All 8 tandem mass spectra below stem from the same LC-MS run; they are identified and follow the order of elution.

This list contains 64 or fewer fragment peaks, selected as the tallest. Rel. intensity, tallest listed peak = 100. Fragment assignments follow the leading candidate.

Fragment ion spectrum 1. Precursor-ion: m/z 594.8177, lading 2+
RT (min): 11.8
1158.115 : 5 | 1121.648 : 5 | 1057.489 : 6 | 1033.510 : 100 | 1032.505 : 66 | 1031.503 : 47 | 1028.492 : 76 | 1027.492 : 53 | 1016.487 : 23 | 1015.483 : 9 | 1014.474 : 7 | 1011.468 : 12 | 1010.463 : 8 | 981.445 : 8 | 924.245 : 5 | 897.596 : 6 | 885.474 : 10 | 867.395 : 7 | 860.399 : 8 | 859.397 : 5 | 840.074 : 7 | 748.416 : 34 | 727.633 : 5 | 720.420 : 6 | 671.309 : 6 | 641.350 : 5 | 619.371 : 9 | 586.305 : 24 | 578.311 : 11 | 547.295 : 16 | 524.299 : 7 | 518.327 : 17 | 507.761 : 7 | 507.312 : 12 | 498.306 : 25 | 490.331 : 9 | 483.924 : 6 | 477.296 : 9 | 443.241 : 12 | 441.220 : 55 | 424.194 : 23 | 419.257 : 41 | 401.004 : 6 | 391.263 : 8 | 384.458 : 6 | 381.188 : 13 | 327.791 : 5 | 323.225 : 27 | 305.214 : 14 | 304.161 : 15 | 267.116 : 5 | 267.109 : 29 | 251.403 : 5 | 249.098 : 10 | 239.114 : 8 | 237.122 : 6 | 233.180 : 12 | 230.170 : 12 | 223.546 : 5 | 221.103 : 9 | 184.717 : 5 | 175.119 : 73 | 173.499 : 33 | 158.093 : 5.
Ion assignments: 175.12 = y1, 304.16 = y2, 441.22 = y3, 671.31 = y5, 419.26 = b1, 518.33 = b2, 619.37 = b3, 748.42 = b4, 885.47 = b5, 443.24 = b5 2+, 507.76 = b6 2+, 158.09 = y1-NH3, 424.19 = y3-NH3, 391.26 = a1, 490.33 = a2, 720.42 = a4, 586.31 = parent-NH3 2+, 305.21 = cleaved tag
Candidates, best first:
#1 [TMTpro]-NVTEHER: 0.98
Elemental formula: C43[13C]7H82N14[15N]2O17
Explained intensity: 33%
Backbone bonds with an ion: 6 of 6

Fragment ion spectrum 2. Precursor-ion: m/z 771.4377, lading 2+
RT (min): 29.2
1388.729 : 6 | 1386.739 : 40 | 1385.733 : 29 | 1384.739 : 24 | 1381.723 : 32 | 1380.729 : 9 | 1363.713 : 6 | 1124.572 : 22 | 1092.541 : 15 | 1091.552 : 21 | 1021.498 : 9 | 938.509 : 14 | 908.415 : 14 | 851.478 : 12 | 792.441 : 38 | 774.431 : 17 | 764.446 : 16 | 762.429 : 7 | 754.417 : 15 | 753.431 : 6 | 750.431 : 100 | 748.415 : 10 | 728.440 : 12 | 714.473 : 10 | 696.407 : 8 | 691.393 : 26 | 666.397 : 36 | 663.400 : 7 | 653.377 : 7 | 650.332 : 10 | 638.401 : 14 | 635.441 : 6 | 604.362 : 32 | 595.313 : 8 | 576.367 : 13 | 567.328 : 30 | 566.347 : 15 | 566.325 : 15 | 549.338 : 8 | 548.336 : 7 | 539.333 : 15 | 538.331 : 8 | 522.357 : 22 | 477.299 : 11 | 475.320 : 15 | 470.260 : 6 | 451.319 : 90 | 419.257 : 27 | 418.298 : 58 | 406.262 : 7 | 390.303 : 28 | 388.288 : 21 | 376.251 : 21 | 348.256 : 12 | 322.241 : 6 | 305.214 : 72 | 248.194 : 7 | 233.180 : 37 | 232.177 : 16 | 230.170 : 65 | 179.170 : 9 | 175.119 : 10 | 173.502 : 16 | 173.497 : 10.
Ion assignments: 451.32 = y1, 566.35 = y2, 653.38 = y3, 750.43 = y4, 851.48 = y5, 938.51 = y6, 1124.57 = y8, 418.30 = b1, 475.32 = b2, 604.36 = b3, 691.39 = b4, 792.44 = b5, 1091.55 = b8, 548.34 = y2-H2O, 774.43 = b5-H2O, 390.30 = a1, 576.37 = a3, 663.40 = a4, 764.45 = a5, 762.43 = parent-H2O 2+, 305.21 = cleaved tag
Candidates, best first:
#1 [TMTpro]-LGESTPSDK[TMTpro]: 0.99
Elemental formula: C54[13C]14H114N12[15N]4O23
Explained intensity: 47%
Backbone bonds with an ion: 8 of 8

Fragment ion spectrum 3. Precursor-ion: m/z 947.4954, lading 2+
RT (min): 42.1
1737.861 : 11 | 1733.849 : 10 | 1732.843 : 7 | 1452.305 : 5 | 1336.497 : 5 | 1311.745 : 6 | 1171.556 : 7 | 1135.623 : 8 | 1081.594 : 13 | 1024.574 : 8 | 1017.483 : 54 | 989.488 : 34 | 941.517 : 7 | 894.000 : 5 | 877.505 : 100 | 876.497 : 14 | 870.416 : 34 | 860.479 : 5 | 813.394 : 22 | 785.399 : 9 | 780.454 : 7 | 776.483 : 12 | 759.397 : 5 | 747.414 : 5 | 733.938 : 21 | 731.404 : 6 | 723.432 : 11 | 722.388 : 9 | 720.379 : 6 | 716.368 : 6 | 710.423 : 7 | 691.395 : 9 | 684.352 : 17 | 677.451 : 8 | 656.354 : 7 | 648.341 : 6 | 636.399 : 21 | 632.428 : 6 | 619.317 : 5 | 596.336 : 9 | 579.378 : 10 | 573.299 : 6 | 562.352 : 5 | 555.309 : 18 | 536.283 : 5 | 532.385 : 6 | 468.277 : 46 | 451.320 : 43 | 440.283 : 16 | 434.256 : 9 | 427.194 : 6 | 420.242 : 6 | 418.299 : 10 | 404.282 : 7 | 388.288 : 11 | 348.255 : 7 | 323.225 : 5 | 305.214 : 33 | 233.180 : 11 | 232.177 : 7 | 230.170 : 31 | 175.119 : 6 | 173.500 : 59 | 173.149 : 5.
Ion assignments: 451.32 = y1, 579.38 = y2, 636.40 = y3, 723.43 = y4, 780.45 = y5, 877.51 = y6, 1024.57 = y7, 1081.59 = y8, 468.28 = b1, 555.31 = b2, 684.35 = b3, 813.39 = b4, 870.42 = b5, 1017.48 = b6, 1171.56 = b8, 562.35 = y2-NH3, 860.48 = y6-NH3, 440.28 = a1, 656.35 = a3, 785.40 = a4, 989.49 = a6, 427.19 = int(PGSGQ), 305.21 = cleaved tag
Candidates, best first:
#1 [TMTpro]-YSEEGFPGSGQK[TMTpro]: 0.99
Elemental formula: C72[13C]14H130N16[15N]4O27
Explained intensity: 58%
Backbone bonds with an ion: 11 of 11

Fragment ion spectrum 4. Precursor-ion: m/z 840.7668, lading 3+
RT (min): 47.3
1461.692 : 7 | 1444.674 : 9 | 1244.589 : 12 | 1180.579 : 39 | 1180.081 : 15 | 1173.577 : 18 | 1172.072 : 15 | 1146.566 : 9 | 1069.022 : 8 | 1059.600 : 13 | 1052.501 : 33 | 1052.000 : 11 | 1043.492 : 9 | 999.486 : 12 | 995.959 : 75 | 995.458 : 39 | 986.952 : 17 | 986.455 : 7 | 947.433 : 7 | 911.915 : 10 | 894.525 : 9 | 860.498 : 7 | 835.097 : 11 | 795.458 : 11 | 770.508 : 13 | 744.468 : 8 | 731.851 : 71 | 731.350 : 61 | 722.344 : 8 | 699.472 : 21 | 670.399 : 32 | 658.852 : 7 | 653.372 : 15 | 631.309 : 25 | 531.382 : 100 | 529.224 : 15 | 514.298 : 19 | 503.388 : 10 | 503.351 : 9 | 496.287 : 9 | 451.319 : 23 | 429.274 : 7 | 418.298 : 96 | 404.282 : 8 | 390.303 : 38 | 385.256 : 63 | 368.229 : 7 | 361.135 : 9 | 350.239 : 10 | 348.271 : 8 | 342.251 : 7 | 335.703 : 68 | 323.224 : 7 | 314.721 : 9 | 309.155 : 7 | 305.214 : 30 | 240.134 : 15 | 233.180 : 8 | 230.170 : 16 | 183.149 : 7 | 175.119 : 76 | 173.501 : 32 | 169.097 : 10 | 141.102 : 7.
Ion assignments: 175.12 = y1, 385.26 = y3, 514.30 = y4, 670.40 = y5, 335.70 = y5 2+, 631.31 = y12 2+, 1461.69 = y14, 731.35 = y14 2+, 995.46 = y20 2+, 1052.00 = y21 2+, 418.30 = b1, 531.38 = b2, 699.47 = b4, 770.51 = b5, 1059.60 = b8, 368.23 = y3-NH3, 496.29 = y4-H2O, 653.37 = y5-NH3, 999.49 = y9-NH3, 1244.59 = y12-NH3, 1444.67 = y14-NH3, 722.34 = y14-H2O 2+, 986.46 = y20-H2O 2+, 986.95 = y20-NH3 2+, 1043.49 = y21-NH3 2+, 390.30 = a1, 503.39 = a2, 835.10 = parent-NH3 3+, 141.10 = int(PA-CO), 169.10 = int(PA), 240.13 = int(PAA), 361.14 = int(ASSD), 529.22 = int(PAASSD), 305.21 = cleaved tag, 731.85 = y14 2+ M+1, 995.96 = y20 2+ M+1
Candidates, best first:
#1 [TMTpro]-LLPAASSDAESGTGSSDREPLR: 0.90
Elemental formula: C98[13C]7H175N29[15N]2O40
Explained intensity: 75%
Backbone bonds with an ion: 10 of 21

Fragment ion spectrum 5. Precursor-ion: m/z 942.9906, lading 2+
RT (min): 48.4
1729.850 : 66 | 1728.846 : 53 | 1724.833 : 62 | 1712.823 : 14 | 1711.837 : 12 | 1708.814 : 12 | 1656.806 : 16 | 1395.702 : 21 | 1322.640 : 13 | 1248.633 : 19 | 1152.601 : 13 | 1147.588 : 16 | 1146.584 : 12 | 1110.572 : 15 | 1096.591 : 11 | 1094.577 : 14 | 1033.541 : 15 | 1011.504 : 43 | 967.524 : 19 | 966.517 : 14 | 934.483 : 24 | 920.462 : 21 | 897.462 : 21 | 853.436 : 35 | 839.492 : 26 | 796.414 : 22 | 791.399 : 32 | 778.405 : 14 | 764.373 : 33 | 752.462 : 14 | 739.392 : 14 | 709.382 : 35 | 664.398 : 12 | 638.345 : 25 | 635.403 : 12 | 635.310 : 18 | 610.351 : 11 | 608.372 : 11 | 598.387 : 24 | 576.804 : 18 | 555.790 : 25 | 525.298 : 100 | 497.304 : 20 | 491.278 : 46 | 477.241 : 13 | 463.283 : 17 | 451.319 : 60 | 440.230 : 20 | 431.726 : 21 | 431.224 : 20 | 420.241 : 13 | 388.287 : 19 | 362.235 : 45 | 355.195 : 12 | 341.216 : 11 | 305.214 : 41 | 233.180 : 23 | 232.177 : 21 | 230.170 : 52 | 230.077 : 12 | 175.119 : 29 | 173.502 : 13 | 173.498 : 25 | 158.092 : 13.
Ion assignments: 175.12 = y1, 477.24 = y5, 635.31 = y7, 791.40 = y9, 1146.58 = y12, 362.24 = b1, 491.28 = b2, 638.35 = b3, 739.39 = b4, 853.44 = b5, 966.52 = b6, 1094.58 = b7, 158.09 = y1-NH3, 463.28 = a2, 610.35 = a3, 934.48 = parent-NH3 2+, 305.21 = cleaved tag, 1147.59 = y12 M+1
Candidates, best first:
#1 [TMTpro]-GEFTNLQGVSAASSGR: 0.99
Elemental formula: C73[13C]7H130N22[15N]2O28
Explained intensity: 27%
Backbone bonds with an ion: 10 of 15

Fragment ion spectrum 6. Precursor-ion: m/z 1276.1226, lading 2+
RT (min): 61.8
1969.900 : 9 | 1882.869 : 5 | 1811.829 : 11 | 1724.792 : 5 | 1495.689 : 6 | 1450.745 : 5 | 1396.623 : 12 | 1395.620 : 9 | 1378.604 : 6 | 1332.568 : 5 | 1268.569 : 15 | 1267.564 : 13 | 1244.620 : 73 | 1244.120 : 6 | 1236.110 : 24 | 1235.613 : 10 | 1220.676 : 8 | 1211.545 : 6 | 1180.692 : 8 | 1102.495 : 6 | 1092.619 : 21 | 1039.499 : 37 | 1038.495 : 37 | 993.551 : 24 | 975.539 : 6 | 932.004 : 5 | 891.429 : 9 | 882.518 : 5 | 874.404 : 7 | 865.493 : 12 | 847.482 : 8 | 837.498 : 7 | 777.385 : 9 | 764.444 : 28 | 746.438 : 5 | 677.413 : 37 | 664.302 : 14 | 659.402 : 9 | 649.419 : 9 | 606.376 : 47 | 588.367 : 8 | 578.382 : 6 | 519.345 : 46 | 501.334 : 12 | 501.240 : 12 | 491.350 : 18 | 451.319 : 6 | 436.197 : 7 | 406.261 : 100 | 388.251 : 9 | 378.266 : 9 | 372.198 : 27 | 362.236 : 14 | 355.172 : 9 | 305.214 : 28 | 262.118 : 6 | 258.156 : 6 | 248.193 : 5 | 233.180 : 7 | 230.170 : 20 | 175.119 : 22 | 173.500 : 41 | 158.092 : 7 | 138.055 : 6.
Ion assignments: 175.12 = y1, 436.20 = y3, 1102.50 = y8, 406.26 = b1, 519.35 = b2, 606.38 = b3, 677.41 = b4, 764.44 = b5, 865.49 = b6, 993.55 = b7, 1092.62 = b8, 1220.68 = b9, 158.09 = y1-NH3, 258.16 = y2-CH4SO, 372.20 = y3-CH4SO, 501.24 = y4-CH4SO, 664.30 = y5-CH4SO, 777.39 = y6-CH4SO, 891.43 = y7-CH4SO, 1038.50 = y8-CH4SO, 1267.56 = y11-CH4SO, 1395.62 = y12-CH4SO, 501.33 = b2-H2O, 588.37 = b3-H2O, 659.40 = b4-H2O, 746.44 = b5-H2O, 847.48 = b6-H2O, 975.54 = b7-H2O, 378.27 = a1, 491.35 = a2, 578.38 = a3, 649.42 = a4, 837.50 = a6, 1244.12 = parent-CH4SO 2+, 262.12 = int(FN), 305.21 = cleaved tag, 1039.50 = y8-CH4SO M+1, 1268.57 = y11-CH4SO M+1, 1396.62 = y12-CH4SO M+1
Candidates, best first:
#1 [TMTpro]-TISASTQVQGGDFNLYENM[Oxidation]R: 0.99
Elemental formula: C102[13C]7H172N28[15N]2O38S
Explained intensity: 70%
Backbone bonds with an ion: 12 of 19

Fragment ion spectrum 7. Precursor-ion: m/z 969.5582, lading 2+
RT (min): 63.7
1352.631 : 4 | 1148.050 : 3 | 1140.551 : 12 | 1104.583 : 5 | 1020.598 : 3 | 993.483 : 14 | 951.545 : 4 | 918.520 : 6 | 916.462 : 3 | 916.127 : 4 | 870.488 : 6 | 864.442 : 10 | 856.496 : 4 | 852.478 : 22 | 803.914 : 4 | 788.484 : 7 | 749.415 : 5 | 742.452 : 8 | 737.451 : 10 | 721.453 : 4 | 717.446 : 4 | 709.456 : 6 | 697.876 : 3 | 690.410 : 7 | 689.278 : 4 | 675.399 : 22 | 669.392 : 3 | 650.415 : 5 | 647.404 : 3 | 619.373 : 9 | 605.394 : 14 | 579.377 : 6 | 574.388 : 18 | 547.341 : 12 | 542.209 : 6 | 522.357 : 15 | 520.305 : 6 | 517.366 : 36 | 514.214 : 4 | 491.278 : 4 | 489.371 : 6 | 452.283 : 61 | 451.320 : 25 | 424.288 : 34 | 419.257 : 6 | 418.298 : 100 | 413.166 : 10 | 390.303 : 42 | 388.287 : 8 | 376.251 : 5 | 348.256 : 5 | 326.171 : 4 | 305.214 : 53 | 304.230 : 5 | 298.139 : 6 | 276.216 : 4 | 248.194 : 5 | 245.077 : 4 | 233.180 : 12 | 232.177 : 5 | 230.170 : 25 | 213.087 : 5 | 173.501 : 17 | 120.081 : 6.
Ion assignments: 451.32 = y1, 579.38 = y2, 650.42 = y3, 721.45 = y4, 1020.60 = y7, 419.26 = b1, 520.31 = b2, 619.37 = b3, 690.41 = b4, 918.52 = b6, 1104.58 = b8, 305.21 = cleaved tag
Candidates, best first:
#1 [TMTpro]-NTVALDADIAAQK[TMTpro]: 0.90
Elemental formula: C72[13C]14H146N18[15N]4O27
Explained intensity: 17%
Backbone bonds with an ion: 10 of 12

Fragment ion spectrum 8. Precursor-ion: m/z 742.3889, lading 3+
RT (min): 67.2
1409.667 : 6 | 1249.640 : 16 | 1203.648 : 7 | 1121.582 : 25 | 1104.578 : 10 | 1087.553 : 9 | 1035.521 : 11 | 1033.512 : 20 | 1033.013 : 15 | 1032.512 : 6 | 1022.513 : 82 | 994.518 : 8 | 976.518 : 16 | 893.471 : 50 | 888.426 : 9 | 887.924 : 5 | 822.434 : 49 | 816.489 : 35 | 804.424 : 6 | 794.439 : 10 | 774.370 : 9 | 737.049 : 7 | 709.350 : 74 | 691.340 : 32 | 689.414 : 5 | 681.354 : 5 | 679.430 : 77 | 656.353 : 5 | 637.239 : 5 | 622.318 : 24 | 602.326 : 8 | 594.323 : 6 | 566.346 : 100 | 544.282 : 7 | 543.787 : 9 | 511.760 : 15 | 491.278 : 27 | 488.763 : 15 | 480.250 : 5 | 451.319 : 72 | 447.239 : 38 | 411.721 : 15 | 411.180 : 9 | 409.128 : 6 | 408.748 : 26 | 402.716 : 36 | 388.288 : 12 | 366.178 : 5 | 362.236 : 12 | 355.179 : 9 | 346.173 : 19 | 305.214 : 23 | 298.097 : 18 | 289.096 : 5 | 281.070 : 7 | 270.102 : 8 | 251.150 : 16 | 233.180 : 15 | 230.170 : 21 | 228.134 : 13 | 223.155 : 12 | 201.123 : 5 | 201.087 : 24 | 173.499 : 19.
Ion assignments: 451.32 = y1, 566.35 = y2, 679.43 = y3, 816.49 = y4, 408.75 = y4 2+, 976.52 = y5, 488.76 = y5 2+, 1104.58 = y6, 1203.65 = y7, 602.33 = y7 2+, 362.24 = b1, 491.28 = b2, 622.32 = b3, 709.35 = b4, 822.43 = b5, 893.47 = b6, 1022.51 = b7, 1121.58 = b8, 1249.64 = b9, 1409.67 = b10, 887.92 = b13 2+, 480.25 = y5-NH3 2+, 1087.55 = y6-NH3, 543.79 = y6-H2O 2+, 544.28 = y6-NH3 2+, 691.34 = b4-H2O, 804.42 = b5-H2O, 594.32 = a3, 681.35 = a4, 794.44 = a5, 994.52 = a7, 201.09 = int(AE), 201.12 = int(SL), 223.16 = int(HL-CO), 228.13 = int(VQ), 251.15 = int(HL), 270.10 = int(C[Carbamidomethyl]H-CO), 289.10 = int(QC[Carbamidomethyl]), 298.10 = int(C[Carbamidomethyl]H), 366.18 = int(HLD), 411.18 = int(C[Carbamidomethyl]HL), 305.21 = cleaved tag, 888.43 = b13 2+ M+1
Candidates, best first:
#1 [TMTpro]-GEMSLAEVQC[Carbamidomethyl]HLDK[TMTpro]: 0.99
Elemental formula: C82[13C]14H159N21[15N]4O30S2
Explained intensity: 77%
Backbone bonds with an ion: 13 of 13

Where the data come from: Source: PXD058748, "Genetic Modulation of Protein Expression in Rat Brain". The sample was obtained from Rattus norvegicus. Sample details: material: whole brain. The digest was prepared with trypsin. Acquisition details: instrument Orbitrap Fusion, fragmentation HCD.